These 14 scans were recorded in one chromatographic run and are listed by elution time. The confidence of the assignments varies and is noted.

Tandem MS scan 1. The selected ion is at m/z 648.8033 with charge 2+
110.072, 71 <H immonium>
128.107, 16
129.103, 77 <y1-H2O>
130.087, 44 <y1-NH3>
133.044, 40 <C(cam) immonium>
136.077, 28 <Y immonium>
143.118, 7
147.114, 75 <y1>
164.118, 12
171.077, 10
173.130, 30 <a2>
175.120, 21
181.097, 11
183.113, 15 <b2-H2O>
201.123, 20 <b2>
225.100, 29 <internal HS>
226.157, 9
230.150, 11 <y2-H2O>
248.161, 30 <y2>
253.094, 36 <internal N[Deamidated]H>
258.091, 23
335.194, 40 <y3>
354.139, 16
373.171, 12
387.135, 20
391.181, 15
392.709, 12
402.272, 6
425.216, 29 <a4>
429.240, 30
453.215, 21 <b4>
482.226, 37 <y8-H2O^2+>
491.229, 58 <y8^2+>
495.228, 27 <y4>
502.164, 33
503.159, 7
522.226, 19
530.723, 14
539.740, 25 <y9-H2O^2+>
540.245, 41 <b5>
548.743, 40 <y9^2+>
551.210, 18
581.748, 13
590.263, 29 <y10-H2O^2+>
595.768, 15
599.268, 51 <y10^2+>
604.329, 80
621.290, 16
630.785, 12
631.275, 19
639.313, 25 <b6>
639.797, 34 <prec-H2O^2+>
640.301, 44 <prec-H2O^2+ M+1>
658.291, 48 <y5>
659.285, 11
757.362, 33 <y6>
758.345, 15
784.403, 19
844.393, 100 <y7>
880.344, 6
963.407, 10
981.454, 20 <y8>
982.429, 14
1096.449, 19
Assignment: VTN[Deamidated]HSVYC[Carbamidomethyl]STK, 0.99
Modifications: deamidation on N3 and carbamidomethylation on C8
Chemical formula: C54H85N15O20S
Residues whose order the peaks leave open: none

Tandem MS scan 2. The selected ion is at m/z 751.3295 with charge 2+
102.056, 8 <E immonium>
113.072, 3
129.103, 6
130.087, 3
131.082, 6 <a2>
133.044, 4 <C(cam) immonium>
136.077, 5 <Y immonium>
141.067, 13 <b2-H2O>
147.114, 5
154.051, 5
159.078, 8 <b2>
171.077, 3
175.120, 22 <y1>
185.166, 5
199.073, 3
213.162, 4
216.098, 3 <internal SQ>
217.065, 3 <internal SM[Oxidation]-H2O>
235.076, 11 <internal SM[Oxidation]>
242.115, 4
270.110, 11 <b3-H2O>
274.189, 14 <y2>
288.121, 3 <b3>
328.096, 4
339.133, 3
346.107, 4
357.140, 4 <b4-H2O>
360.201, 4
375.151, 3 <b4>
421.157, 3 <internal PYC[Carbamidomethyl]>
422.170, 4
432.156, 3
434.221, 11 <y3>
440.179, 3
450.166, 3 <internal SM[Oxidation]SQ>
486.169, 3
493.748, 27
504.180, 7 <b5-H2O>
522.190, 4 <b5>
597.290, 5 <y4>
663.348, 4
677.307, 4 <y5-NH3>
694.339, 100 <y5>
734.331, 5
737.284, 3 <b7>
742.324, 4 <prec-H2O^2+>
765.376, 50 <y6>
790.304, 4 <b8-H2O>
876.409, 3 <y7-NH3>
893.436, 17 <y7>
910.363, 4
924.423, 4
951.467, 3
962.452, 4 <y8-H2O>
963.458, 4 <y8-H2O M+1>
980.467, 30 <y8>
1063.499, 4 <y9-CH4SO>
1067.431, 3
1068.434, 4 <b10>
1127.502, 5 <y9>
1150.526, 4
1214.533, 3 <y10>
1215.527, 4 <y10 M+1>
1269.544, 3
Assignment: GTESM[Oxidation]SQAPYC[Carbamidomethyl]VR, 0.99
Modifications: oxidation on M5 and carbamidomethylation on C11
Chemical formula: C60H96N18O23S2
Residues whose order the peaks leave open: G1-T2

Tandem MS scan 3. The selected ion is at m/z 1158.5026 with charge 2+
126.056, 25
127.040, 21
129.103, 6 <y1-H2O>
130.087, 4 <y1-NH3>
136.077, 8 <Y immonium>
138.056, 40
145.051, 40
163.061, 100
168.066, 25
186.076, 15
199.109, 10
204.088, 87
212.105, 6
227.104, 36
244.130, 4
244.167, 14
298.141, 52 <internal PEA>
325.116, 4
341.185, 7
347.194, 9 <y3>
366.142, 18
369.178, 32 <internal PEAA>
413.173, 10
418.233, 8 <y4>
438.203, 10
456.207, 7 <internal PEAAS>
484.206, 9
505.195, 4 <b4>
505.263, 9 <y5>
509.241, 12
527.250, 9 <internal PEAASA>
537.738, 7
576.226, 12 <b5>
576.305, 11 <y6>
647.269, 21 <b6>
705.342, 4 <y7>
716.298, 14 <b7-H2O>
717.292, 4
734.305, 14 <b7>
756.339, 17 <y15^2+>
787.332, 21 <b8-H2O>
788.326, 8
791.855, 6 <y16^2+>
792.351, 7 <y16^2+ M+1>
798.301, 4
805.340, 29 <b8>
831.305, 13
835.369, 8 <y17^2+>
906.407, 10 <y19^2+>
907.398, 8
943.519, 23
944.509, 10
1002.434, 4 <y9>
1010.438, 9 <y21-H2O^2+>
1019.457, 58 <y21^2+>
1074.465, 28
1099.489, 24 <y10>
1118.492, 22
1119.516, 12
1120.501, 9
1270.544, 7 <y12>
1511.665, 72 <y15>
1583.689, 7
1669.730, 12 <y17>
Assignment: YDPEAASAPGSGNPC[Carbamidomethyl]HEASAAQ[Deamidated]K, 0.99
Modifications: carbamidomethylation on C15 and deamidation on Q22
Chemical formula: C95H142N28O38S
Residues whose order the peaks leave open: Y1-D2, P3-E4, P9-S11, G12-N13, C15-H16, A21-K23

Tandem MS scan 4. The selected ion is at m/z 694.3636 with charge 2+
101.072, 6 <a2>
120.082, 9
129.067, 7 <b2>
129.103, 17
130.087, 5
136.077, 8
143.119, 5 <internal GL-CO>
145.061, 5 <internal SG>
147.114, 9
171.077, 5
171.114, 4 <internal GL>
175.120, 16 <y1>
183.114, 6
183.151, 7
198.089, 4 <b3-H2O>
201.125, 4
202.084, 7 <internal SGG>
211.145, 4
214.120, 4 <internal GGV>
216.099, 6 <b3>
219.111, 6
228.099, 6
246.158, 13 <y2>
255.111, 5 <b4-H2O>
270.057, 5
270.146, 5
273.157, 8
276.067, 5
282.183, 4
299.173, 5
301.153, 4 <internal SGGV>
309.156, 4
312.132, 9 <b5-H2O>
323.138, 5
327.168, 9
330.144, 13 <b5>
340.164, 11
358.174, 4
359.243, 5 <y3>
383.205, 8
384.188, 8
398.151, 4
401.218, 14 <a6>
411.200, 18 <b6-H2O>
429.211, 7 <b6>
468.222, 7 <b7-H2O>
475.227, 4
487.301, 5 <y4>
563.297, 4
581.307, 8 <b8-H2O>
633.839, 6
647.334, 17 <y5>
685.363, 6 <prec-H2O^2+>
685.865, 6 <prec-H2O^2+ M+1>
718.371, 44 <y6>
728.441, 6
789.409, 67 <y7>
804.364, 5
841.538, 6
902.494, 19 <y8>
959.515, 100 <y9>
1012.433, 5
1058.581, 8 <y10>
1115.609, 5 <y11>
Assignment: GASGGVGLAAC[Carbamidomethyl]QIAR, 0.99
Modifications: carbamidomethylation on C11
Chemical formula: C56H98N20O19S
Residues whose order the peaks leave open: G1-A2

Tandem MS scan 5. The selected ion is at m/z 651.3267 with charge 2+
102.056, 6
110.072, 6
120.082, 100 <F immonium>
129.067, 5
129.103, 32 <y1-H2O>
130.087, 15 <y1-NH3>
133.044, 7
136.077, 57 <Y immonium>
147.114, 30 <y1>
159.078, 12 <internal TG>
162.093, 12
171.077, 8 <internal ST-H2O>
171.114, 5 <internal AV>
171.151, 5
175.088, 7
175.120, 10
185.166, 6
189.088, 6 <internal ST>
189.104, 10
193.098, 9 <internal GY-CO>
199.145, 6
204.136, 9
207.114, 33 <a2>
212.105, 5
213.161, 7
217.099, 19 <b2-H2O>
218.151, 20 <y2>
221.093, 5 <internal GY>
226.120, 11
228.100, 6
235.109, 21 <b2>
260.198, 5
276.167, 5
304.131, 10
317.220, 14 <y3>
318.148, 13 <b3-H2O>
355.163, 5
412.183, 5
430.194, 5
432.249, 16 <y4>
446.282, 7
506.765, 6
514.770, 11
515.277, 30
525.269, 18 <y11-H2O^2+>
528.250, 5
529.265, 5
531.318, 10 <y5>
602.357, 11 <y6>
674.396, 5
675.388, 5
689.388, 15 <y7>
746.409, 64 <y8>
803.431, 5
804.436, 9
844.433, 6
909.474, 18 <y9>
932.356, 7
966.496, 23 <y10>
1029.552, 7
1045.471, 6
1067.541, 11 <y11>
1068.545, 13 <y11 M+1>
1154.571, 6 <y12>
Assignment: FSTGYGSAVN[Deamidated]VAK, 0.99
Modifications: deamidation on N10
Chemical formula: C58H88N14O20
Residues whose order the peaks leave open: none

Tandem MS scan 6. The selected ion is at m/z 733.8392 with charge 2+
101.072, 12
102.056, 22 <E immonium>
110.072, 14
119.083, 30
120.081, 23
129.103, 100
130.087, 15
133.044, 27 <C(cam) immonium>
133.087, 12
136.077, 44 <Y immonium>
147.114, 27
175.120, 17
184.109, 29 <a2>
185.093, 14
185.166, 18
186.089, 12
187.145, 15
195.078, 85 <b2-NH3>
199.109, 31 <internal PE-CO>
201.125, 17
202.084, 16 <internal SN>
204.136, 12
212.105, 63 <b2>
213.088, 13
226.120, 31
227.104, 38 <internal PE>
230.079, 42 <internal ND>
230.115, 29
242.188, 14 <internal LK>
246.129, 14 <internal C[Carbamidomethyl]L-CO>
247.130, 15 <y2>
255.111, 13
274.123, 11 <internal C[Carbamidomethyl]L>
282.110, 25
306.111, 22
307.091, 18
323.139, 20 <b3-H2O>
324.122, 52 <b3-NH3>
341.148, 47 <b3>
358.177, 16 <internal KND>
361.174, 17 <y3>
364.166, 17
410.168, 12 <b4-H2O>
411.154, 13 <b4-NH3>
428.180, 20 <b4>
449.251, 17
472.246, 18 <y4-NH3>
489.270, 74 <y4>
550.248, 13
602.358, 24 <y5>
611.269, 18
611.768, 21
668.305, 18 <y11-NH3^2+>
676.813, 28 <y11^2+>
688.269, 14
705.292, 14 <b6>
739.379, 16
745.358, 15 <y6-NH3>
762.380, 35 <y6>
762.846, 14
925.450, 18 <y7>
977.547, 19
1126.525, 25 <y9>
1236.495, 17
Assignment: NPESNYC[Carbamidomethyl]LKNDL, 0.99
Modifications: carbamidomethylation on C7
Chemical formula: C61H95N17O23S
Residues whose order the peaks leave open: D11-L12

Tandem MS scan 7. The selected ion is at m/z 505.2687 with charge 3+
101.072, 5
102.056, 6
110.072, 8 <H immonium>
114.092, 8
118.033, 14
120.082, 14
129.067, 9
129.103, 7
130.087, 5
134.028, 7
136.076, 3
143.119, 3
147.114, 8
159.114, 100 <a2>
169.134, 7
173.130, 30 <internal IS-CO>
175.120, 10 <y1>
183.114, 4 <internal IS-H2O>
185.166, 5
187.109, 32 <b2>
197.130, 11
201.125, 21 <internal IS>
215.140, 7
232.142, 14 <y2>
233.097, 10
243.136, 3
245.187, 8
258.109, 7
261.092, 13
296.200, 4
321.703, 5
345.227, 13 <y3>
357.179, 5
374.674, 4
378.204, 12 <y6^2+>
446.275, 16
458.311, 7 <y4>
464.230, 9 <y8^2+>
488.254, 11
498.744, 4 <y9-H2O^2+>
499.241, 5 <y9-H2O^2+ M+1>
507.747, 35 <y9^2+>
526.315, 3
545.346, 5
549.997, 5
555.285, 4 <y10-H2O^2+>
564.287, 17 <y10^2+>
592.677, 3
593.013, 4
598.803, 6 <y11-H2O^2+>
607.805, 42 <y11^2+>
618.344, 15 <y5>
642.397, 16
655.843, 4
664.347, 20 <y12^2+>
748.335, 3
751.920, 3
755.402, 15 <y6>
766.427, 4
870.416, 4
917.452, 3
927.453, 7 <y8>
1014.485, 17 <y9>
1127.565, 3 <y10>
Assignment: SVISLSGDHC[Carbamidomethyl]IIGR, 0.99
Modifications: carbamidomethylation on C10
Chemical formula: C63H108N20O21S
Residues whose order the peaks leave open: S1-V2, G7-D8

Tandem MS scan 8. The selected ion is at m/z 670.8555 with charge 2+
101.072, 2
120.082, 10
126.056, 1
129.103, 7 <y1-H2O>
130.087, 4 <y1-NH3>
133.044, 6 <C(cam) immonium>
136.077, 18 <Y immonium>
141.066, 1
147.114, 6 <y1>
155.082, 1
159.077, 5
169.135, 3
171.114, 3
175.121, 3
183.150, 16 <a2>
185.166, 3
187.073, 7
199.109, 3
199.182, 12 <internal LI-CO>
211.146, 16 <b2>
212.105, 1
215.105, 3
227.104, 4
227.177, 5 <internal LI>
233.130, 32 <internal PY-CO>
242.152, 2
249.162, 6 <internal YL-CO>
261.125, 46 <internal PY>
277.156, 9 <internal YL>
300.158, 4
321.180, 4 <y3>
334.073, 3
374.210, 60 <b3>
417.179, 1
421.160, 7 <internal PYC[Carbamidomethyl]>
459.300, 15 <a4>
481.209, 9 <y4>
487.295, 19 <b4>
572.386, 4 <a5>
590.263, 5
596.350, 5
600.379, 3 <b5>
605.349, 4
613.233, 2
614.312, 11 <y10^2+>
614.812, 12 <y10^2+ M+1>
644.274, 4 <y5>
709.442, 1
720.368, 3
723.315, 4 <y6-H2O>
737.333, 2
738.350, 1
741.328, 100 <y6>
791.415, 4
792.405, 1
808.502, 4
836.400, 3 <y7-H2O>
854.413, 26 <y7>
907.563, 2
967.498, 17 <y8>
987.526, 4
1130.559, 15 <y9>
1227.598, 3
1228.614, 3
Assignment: IPYLIPYC[Carbamidomethyl]SSK, 0.99
Modifications: carbamidomethylation on C8
Chemical formula: C63H97N13O17S
Residues whose order the peaks leave open: none

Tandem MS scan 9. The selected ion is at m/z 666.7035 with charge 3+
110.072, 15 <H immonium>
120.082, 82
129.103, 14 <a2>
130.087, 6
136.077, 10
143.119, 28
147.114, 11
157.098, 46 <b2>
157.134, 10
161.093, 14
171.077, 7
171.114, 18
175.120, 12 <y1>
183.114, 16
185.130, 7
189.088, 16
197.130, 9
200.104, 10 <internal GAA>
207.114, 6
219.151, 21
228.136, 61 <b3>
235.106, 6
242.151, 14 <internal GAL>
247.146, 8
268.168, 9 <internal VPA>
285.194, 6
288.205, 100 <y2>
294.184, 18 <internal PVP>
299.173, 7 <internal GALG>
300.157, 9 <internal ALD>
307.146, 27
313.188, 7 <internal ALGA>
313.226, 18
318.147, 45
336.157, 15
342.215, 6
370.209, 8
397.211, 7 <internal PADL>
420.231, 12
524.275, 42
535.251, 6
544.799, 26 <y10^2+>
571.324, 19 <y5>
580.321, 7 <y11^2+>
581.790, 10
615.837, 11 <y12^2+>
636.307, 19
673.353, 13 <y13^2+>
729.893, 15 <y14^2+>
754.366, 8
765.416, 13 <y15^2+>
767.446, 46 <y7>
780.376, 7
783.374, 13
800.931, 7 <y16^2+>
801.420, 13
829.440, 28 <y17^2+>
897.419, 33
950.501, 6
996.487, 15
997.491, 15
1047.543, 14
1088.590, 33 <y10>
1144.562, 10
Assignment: VGALGAALDAAPSHPVPADLR, 0.99
Modifications: none
Chemical formula: C88H144N26O27
Residues whose order the peaks leave open: V1-G2, P12-H14, P15-V16, P17-D19

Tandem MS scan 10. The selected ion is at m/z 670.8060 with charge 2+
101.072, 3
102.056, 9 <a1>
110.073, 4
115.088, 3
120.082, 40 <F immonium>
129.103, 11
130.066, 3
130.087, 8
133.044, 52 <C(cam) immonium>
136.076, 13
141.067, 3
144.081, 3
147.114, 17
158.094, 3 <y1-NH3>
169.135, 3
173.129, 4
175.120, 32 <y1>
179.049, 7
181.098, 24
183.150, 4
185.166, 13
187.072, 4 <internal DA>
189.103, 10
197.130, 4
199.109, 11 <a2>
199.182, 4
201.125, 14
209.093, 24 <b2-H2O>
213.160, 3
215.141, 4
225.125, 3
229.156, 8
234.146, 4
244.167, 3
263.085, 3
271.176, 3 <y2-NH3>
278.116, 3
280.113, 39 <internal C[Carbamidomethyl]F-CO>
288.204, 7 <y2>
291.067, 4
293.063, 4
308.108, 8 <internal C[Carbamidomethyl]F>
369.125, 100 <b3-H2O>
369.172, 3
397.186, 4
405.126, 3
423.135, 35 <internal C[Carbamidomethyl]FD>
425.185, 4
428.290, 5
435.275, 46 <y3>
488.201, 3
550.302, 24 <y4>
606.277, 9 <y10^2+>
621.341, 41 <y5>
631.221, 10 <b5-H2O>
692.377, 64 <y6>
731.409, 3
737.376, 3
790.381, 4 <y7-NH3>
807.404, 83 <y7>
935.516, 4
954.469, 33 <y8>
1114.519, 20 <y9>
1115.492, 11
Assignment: EPC[Carbamidomethyl]FDAADFIR, 0.99
Modifications: carbamidomethylation on C3
Chemical formula: C59H85N15O19S
Residues whose order the peaks leave open: none

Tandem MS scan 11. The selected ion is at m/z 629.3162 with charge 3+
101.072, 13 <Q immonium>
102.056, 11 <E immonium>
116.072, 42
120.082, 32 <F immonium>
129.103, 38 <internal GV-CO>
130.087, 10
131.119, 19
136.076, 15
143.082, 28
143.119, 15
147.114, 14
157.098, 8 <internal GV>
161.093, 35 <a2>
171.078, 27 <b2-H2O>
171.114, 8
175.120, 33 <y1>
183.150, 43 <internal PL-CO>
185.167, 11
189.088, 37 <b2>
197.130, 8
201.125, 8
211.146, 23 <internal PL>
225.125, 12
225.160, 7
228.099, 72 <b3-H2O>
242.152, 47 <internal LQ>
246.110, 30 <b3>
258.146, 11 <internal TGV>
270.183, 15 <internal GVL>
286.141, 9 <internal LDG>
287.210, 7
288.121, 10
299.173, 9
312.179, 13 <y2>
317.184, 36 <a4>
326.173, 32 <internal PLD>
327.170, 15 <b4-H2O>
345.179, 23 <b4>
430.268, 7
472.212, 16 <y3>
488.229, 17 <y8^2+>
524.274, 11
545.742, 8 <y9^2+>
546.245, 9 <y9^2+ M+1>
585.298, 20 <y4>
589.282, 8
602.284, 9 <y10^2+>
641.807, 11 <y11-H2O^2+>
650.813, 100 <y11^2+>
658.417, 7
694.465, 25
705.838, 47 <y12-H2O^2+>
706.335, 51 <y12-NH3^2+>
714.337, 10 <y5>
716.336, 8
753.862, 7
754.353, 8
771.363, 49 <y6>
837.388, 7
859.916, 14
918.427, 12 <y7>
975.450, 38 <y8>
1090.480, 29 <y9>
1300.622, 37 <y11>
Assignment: STGVLQPLDGFGELC[Carbamidomethyl]HR, 0.99
Modifications: carbamidomethylation on C15
Chemical formula: C81H128N24O26S
Residues whose order the peaks leave open: S1-T2, L5-Q6

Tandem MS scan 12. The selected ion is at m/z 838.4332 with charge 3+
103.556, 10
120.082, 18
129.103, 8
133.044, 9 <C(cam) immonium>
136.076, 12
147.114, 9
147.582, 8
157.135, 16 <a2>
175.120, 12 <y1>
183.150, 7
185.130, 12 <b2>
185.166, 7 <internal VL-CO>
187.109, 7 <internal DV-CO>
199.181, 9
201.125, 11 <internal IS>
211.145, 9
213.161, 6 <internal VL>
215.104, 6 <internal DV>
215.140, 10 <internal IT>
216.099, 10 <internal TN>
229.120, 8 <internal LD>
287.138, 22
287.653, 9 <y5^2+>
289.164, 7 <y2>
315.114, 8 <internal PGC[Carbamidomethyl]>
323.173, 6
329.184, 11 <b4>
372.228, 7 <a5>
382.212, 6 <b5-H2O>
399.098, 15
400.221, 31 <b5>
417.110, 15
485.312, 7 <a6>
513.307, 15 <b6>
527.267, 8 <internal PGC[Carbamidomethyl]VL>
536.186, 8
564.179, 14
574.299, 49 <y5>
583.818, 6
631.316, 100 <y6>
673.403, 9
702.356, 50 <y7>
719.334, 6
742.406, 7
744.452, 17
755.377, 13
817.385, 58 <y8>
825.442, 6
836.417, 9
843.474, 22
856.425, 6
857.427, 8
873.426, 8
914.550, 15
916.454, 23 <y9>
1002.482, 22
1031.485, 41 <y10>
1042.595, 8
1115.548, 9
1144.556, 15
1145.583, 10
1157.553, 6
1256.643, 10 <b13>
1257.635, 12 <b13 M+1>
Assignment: AISGAITQTPGC[Carbamidomethyl]VLLDVDAGPSTNR, 0.99
Modifications: carbamidomethylation on C12
Chemical formula: C105H177N31O38S
Residues whose order the peaks leave open: A1-I2, S3-G4, T7-V13, P21-T23

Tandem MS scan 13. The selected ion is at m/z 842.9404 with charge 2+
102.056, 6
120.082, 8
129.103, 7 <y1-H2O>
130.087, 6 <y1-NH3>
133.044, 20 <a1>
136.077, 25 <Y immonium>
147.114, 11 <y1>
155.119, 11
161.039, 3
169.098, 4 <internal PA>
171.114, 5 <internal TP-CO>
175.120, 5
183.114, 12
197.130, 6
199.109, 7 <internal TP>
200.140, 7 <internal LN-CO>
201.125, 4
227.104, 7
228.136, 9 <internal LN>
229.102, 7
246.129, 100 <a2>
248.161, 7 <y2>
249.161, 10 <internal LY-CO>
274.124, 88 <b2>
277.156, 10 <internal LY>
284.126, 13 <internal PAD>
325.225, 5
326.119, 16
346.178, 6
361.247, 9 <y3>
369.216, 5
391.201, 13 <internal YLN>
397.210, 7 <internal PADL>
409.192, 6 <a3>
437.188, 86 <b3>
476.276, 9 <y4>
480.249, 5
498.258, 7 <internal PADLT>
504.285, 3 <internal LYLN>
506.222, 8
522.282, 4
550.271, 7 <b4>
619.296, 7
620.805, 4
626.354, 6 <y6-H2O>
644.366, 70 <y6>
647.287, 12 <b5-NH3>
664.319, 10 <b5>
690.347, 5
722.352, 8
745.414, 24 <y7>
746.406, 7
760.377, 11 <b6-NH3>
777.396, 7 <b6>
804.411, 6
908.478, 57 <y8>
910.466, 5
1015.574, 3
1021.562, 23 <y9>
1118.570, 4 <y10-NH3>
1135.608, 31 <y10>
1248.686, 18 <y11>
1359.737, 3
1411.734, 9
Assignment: C[Carbamidomethyl]LYLNIYTPADLTK, 0.99
Modifications: carbamidomethylation on C1
Chemical formula: C77H121N17O23S
Residues whose order the peaks leave open: C1-L2, P9-A10

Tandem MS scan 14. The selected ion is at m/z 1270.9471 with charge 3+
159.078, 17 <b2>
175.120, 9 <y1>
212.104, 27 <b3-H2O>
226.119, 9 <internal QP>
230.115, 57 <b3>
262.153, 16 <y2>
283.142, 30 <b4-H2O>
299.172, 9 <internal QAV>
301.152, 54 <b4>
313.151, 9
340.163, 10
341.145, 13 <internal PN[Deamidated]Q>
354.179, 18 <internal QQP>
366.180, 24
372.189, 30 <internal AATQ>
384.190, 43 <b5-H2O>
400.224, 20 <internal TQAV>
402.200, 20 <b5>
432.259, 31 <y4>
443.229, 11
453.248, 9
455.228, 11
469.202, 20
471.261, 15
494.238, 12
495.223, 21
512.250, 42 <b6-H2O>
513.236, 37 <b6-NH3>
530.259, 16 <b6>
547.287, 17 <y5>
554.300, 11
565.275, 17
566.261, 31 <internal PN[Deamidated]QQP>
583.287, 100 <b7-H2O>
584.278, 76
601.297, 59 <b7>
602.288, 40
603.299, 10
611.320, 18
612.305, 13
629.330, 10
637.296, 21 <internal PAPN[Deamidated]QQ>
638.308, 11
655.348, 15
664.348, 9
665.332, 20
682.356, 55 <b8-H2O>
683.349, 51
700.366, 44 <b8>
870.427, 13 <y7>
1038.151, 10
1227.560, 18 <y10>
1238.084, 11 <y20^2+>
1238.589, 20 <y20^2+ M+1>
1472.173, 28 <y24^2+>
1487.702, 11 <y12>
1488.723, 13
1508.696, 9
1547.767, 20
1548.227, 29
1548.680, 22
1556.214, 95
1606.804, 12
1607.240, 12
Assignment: SAAATQAVPAPN[Deamidated]QQPEVFC[Carbamidomethyl]NQIFINNEWHDAVSR, 0.20; alternatively SAAATQAVPAPNQQPEVFC[Carbamidomethyl]N[Deamidated]QIFINNEWHDAVSR, 0.20; alternatively SAAATQAVPAPNQ[Deamidated]QPEVFC[Carbamidomethyl]NQIFINNEWHDAVSR, 0.20; alternatively SAAATQAVPAPNQQ[Deamidated]PEVFC[Carbamidomethyl]NQIFINNEWHDAVSR, 0.15

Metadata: Organism(s): Homo sapiens. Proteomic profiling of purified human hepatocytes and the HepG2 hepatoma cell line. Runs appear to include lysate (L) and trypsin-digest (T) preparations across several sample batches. Sample conditions: method: Q Exactive, LC-MS/MS. Ions fragmented via HCD.